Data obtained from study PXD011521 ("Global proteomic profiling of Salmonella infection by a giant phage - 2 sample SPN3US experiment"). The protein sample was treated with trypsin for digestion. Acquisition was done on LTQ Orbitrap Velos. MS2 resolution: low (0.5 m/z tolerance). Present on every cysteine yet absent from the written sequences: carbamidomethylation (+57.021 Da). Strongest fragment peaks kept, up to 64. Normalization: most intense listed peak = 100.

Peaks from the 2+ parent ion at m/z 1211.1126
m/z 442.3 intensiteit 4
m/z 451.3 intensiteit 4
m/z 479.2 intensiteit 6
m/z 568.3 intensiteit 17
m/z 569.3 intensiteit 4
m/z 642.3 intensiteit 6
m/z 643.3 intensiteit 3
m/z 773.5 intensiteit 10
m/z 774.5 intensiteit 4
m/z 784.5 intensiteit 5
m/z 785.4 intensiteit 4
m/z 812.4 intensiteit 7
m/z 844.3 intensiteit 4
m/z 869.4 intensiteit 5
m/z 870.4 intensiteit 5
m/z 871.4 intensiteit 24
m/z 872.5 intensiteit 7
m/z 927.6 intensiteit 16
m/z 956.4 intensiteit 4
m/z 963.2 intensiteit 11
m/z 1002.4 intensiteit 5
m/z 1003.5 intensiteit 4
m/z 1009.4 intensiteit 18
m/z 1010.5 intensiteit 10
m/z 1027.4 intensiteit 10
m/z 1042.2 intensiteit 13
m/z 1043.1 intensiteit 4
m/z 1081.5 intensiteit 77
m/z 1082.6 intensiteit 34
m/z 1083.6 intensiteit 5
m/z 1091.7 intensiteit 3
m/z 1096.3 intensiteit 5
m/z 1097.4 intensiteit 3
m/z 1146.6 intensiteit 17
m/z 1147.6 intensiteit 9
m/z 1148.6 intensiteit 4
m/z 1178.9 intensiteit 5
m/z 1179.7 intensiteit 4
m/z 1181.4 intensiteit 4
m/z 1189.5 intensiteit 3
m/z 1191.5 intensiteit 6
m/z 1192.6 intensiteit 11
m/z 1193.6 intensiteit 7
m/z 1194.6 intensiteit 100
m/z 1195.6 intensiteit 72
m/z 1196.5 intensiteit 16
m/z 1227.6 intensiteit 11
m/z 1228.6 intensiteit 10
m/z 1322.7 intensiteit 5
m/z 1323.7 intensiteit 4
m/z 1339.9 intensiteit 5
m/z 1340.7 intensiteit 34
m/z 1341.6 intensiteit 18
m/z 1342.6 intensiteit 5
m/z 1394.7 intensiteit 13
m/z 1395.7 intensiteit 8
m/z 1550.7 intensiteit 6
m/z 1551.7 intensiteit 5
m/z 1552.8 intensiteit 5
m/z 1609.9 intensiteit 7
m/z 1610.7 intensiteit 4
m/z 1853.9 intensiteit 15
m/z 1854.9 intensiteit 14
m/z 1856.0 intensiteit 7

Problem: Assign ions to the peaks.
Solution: 451.3 -> y3, 871.4 -> y6, 1081.5 -> y8, 1194.6 -> y9, 1394.7 -> y11, 1853.9 -> y16, 927.6 -> y16^2, 963.2 -> y17^2, 1042.2 -> y19^2, 1091.7 -> y20^2, 568.3 -> b7, 812.4 -> b9, 869.4 -> b10, 956.4 -> b11, 1027.4 -> b12, 1227.6 -> b14, 1340.7 -> b15, 1550.7 -> b17, 1146.6 -> y22-H2O^2, 479.2 -> b6-H2O, 1009.4 -> b12-H2O, 1322.7 -> b15-H2O, 569.3 -> b7+i, 872.5 -> y6+i, 1010.5 -> b12-H2O+i, 1082.6 -> y8+i, 1195.6 -> y9+i, 1228.6 -> b14+i, 1341.6 -> b15+i, 1395.7 -> y11+i, 1551.7 -> b17+i, 1854.9 -> y16+i

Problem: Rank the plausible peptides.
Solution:
#1 (pyro)-QGAVSAAPFGSASILPISWM(ox)YIR (secure, 99%)

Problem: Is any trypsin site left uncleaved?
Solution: None were missed.

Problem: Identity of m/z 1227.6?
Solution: m/z: 1227.6 | Ion: b14 | Description: the first 14 residues (QGAVSAAPFGSASI), charge 1+

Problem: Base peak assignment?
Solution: At m/z 1194.6: y9, corresponding to the last 9 residues (LPISWMYIR), charge 1+.